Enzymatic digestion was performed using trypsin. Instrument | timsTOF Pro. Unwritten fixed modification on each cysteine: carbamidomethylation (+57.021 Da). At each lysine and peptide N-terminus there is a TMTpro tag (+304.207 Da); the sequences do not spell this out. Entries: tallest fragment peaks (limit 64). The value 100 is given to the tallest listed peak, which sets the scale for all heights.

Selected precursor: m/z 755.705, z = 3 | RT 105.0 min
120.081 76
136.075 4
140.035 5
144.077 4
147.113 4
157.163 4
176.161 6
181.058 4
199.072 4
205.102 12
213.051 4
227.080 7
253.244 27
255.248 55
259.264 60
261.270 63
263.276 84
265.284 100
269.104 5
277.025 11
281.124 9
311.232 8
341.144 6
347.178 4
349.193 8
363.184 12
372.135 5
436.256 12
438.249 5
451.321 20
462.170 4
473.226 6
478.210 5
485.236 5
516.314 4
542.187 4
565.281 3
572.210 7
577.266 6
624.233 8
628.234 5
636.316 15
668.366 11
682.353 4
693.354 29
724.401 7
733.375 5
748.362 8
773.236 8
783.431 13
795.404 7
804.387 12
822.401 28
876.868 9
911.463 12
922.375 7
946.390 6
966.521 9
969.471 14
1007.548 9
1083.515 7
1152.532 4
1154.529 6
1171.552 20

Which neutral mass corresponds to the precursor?
2264.093 Da, where the mass equals 3 times (m/z − 1.00728).

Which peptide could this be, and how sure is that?
MAEGEFNSLAENGCK
Conf.: 99%

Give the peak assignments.
immonium F 120.081, b1 436.256, y1 451.321, y3 668.366, b4 693.354, b5-H2O 804.387, b5 822.401, y5 911.463, b6 969.471, b7 1083.515, b8-H2O 1152.532

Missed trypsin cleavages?
No missed cleavages.

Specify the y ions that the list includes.
y1, y3 and y5.

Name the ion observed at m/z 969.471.
m/z 969.471 is due to b6, that is, the first 6 residues (MAEGEF), charge 1+.

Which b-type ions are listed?
b1, b4, b5, b6 and b7.